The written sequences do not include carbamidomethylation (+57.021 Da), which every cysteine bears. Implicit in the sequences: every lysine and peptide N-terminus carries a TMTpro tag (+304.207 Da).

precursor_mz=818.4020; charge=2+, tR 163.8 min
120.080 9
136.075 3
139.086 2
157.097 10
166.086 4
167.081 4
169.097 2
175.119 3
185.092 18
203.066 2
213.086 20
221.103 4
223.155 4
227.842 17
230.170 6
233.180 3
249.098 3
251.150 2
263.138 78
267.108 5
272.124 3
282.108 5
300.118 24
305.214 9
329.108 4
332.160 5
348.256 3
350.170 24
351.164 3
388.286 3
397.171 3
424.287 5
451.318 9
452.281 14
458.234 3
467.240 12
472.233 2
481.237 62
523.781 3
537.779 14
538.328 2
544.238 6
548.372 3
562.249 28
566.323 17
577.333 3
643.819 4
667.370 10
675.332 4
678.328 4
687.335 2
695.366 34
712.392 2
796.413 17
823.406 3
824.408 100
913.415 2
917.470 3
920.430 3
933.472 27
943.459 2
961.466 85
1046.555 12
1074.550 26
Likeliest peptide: FNEEHIPDSPF 0.99
Formula: C69[13C]7H107N15[15N]2O23
Calculated mass: 1634.7901 Da
Backbone bonds with an ion: 9 of 10
Protein's organism: Homo sapiens
Precursor neutral mass: 1634.789 Da
Stretches of unproven order: P7-D8
Peak assignments: {"166.09": "y1", "263.14": "y2", "350.17": "y3", "562.25": "y5", "675.33": "y6", "452.28": "b1", "566.32": "b2", "695.37": "b3", "824.41": "b4", "961.47": "b5", "481.24": "b5++", "1074.55": "b6", "537.78": "b6++", "643.82": "b8++", "687.34": "b9++", "332.16": "y3-H2O", "544.24": "y5-H2O", "943.46": "b5-H2O", "472.23": "b5-H2O++", "678.33": "b9-H2O++", "424.29": "a1", "538.33": "a2", "667.37": "a3", "796.41": "a4", "933.47": "a5", "1046.56": "a6", "157.10": "SP-CO internal", "167.08": "SP-H2O internal", "185.09": "SP internal", "203.07": "DS internal", "213.09": "PD internal", "223.16": "HI-CO internal", "249.10": "EH-H2O internal", "251.15": "HI internal", "267.11": "EH internal", "282.11": "PDS-H2O internal", "300.12": "PDS internal", "397.17": "PDSP internal", "120.08": "immonium F", "305.21": "cleaved tag"}

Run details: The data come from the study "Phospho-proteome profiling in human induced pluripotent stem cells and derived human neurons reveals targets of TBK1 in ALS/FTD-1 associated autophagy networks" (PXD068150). Organism(s): Homo sapiens. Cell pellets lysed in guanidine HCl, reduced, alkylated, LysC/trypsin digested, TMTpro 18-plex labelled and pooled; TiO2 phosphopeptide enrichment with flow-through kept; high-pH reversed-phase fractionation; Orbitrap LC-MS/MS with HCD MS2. The sample: method: TMTpro 18-plex, Orbitrap HCD MS2. Digestion of the proteins employed trypsin. Fragmented by HCD.